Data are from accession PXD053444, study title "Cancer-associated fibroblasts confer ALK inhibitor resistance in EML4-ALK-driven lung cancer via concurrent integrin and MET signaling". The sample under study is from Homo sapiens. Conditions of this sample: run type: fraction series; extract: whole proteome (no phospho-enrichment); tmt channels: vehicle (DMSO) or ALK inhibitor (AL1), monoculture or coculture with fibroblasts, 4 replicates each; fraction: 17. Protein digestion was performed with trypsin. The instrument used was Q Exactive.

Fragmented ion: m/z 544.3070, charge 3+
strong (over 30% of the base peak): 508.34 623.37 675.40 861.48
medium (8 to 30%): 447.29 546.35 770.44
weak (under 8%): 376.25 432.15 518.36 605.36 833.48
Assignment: (+304.21)-AAVEWFDGK(+304.21)
ID confidence: 75%
Alternatives: (+304.21)-AAIDWFDGK(+304.21) (20%)
The fragments do not clearly separate these candidates.
Neutral mass: 1629.899 Da
Matched peaks (best match): b1+ = 376.25, b2+ = 447.29, y2+ = 508.34, a3+ = 518.36, b3+ = 546.35, y3-H2O+ = 605.36, y3+ = 623.37, b4+ = 675.40, y4+ = 770.44, a5+ = 833.48, b5+ = 861.48